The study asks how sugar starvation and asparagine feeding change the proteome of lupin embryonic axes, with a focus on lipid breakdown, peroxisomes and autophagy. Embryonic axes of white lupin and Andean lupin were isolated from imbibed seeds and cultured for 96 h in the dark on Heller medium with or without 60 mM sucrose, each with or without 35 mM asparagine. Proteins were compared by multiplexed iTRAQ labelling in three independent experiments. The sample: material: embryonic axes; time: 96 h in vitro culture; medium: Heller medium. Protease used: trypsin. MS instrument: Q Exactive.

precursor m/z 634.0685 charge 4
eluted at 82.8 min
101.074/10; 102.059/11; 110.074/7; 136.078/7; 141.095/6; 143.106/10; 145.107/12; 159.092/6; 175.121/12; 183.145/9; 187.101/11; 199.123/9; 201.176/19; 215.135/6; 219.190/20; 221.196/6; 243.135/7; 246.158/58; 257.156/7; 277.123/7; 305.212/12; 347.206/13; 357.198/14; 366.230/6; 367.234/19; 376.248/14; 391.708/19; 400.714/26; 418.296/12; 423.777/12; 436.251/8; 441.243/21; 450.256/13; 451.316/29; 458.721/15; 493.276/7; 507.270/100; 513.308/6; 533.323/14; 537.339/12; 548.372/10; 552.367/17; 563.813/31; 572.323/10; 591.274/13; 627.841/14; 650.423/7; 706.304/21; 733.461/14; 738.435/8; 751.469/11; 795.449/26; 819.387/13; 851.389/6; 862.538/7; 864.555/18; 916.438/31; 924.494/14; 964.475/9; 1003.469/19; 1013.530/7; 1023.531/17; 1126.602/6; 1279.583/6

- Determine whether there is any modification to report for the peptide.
  Yes, it bears an iTRAQ 8-plex tag on the N-terminus.

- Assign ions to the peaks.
  507.270 b7++
246.158 y2+
916.438 y8+
563.813 b8++
400.714 b5++
441.243 b6-H2O++
706.304 y6+
1003.469 y9+
391.708 b5-H2O++
458.721 y8++
627.841 b9++
357.198 b4++
376.248 b1+
819.387 y7+
450.256 b6++
347.206 y3+
591.274 y5+
175.121 y1+
305.212 intact tag
257.156 b2++
110.074 H immonium
1013.530 b7+
1126.602 b8+
1279.583 y11+
513.308 b2+

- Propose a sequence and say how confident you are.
  [iTRAQ8plex]-AHAESVNLQFESPLDEDTAR
Confidence: confident
Alternative assignments: none found

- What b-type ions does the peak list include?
  b1, b2, b4, b5, b6, b7, b8 and b9.

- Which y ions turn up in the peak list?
  y1, y2, y3, y5, y6, y7, y8, y9 and y11.